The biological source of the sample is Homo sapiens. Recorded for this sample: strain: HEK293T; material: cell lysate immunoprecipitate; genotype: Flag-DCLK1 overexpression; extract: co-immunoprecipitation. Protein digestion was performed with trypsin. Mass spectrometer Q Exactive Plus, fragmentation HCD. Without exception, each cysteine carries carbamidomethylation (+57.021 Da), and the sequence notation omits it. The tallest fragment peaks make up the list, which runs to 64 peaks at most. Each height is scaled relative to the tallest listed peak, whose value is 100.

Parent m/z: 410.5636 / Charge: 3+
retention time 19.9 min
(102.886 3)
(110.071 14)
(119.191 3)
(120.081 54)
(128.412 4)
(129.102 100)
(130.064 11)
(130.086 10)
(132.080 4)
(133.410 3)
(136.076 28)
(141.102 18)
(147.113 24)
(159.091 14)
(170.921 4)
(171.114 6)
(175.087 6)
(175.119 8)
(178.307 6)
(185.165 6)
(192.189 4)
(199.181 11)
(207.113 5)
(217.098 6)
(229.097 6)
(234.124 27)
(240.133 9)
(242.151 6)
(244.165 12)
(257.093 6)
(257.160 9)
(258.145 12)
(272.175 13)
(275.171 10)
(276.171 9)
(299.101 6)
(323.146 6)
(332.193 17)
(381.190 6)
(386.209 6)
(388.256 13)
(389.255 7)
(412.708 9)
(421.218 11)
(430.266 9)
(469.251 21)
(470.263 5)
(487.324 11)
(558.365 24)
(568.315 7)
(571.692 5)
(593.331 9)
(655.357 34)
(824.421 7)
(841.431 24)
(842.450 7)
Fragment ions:
| m/z | ion |
|---|---|
| 147.113 | y1 +K |
| 275.171 | y2 +Q |
| 332.193 | y3 +G |
| 469.251 | y4 +H |
| 568.315 | y5 +V |
| 655.357 | y6 +S |
| 841.431 | y7 +W |
| 421.218 | y7(2+) |
| 276.171 | b2 +FK |
| 389.255 | b3 +L |
| 129.102 | y1-H2O |
| 130.086 | y1-NH3 |
| 257.160 | y2-H2O |
| 258.145 | y2-NH3 |
| 412.708 | y7-NH3(2+) |
| 323.146 | internal HGQ |
| 381.190 | internal SVHG |
| 110.071 | H immonium |
| 120.081 | F immonium |
| 159.091 | W immonium |
Likeliest peptide: FKLWSVHGQK
P(correct): 99%
Precursor error: -2.2 ppm
Explained intensity: 56%
Bonds covered: 8 of 9
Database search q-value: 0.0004
Measured neutral mass: 1228.669 Da
Order not shown by the fragments: F1-K2